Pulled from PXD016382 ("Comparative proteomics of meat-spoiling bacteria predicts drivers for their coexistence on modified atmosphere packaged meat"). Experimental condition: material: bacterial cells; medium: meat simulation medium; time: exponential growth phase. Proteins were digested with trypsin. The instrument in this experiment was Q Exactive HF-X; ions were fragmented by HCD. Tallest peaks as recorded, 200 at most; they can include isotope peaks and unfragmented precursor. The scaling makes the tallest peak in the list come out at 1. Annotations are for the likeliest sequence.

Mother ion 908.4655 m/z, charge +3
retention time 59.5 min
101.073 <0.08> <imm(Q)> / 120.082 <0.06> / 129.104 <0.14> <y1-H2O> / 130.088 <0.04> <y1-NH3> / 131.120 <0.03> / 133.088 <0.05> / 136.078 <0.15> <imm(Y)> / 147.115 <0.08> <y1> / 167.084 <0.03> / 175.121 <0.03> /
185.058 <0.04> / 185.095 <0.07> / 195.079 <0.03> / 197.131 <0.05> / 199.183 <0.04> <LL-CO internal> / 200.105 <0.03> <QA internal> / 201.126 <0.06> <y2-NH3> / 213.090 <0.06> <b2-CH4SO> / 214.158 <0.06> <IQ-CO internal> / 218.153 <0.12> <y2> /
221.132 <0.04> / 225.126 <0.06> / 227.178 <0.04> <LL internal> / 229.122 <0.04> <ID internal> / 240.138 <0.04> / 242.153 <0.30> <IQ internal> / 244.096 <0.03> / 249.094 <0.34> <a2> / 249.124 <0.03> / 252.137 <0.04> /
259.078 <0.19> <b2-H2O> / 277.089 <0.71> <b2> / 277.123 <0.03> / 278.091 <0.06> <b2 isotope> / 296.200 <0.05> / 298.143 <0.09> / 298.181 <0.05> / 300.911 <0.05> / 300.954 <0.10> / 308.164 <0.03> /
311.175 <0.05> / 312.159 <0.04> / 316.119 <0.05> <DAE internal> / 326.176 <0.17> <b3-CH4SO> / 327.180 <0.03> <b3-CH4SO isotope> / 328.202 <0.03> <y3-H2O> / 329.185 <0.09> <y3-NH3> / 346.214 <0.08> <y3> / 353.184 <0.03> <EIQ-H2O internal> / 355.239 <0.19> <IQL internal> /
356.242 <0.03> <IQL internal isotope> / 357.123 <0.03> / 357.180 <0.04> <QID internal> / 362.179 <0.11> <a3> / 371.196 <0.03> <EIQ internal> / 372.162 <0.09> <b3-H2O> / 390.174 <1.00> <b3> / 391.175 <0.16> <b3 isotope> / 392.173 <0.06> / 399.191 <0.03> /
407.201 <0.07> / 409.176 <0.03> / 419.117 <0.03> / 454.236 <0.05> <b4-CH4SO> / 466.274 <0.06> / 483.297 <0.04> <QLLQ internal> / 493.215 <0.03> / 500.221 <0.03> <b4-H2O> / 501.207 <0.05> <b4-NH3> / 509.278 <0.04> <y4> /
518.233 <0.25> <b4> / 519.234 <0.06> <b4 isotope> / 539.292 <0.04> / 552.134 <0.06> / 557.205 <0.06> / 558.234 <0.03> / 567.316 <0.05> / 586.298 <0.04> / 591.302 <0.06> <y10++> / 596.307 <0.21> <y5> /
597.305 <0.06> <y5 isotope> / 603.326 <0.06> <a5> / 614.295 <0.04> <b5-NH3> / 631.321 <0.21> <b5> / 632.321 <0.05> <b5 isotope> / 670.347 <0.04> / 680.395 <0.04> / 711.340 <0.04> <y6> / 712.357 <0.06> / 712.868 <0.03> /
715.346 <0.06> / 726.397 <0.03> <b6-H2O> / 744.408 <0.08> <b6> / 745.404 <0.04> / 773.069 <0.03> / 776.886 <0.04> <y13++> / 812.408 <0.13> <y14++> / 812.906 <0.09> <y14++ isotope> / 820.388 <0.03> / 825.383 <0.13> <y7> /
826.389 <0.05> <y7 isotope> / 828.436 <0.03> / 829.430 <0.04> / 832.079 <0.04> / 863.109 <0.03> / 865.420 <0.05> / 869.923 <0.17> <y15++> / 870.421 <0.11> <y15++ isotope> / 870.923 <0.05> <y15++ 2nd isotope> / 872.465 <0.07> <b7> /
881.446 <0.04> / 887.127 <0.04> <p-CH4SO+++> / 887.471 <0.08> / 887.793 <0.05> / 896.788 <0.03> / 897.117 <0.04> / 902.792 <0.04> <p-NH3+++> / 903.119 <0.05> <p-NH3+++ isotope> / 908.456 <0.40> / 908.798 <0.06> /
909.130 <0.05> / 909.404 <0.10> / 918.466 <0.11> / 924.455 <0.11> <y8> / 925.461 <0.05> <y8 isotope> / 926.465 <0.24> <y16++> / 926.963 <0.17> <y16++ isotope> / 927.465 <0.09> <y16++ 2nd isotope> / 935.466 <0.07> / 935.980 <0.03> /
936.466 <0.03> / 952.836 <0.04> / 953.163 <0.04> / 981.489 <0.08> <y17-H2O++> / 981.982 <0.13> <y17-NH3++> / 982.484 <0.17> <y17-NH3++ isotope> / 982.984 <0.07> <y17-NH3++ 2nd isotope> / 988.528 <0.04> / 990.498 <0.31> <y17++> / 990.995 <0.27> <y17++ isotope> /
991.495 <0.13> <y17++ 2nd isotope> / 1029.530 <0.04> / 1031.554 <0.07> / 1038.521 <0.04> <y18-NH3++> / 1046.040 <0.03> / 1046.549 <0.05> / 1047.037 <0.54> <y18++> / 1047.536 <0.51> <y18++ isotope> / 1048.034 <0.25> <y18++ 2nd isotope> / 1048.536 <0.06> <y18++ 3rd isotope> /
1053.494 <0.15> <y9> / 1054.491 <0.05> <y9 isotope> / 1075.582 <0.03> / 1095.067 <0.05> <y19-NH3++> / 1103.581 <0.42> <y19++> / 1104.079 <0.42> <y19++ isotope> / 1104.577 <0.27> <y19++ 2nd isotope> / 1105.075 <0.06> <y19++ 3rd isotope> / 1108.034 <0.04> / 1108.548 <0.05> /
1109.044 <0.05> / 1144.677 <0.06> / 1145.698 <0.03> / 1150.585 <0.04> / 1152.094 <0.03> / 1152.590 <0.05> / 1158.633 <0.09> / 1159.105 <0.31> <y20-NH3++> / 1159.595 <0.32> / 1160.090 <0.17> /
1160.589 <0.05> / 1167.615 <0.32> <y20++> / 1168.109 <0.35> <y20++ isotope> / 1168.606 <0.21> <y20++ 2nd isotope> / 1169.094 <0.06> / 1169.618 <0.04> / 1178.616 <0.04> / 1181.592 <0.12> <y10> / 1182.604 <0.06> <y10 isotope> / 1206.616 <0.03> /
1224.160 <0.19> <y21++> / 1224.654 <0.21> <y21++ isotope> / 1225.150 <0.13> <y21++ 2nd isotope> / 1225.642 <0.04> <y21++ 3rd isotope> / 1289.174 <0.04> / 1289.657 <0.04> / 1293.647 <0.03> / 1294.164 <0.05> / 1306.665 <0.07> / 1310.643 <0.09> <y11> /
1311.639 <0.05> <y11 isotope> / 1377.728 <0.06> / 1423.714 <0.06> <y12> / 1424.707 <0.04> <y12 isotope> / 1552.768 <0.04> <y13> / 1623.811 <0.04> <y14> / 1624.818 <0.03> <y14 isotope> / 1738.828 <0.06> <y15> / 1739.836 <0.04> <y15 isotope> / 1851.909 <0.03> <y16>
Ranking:
#1 M(+15.99)EIQLLQIDAELEKEVNDSYQAK	0.99
Chemical formula: C117H191N29O43S; Mass error: +13.8 ppm; Share of listed intensity explained: 73%; Backbone bonds with an ion: 21 of 22; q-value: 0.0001; Observed mass: 2722.375 Da